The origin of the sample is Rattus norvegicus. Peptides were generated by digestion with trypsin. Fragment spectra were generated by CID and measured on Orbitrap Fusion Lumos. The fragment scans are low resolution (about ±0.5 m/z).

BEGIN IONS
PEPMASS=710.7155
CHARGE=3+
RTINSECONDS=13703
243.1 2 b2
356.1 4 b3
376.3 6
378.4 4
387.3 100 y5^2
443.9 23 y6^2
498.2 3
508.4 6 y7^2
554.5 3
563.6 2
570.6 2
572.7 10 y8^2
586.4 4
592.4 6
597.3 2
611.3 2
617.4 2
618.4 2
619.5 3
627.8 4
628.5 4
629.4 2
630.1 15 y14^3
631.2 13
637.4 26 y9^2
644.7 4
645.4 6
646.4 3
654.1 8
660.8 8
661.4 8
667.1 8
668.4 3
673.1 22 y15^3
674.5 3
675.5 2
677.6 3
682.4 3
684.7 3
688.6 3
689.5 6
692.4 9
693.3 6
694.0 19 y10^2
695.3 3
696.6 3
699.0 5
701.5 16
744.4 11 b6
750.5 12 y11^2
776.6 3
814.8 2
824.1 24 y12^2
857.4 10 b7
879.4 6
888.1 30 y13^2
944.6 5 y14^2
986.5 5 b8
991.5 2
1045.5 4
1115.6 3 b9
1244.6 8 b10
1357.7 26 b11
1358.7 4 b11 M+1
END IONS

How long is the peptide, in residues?
Number of residues: 16.

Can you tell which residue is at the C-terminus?
R, that is, arginine.

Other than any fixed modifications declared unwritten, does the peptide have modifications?
Yes, this peptide has acetylation on the N-terminus, oxidation on M5 and a TMT 6/10/11-plex tag on K15.

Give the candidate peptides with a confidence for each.
(+42.01)-AELQM(+15.99)LLEEEIPSGK(+229.16)R
How sure: confident, 99%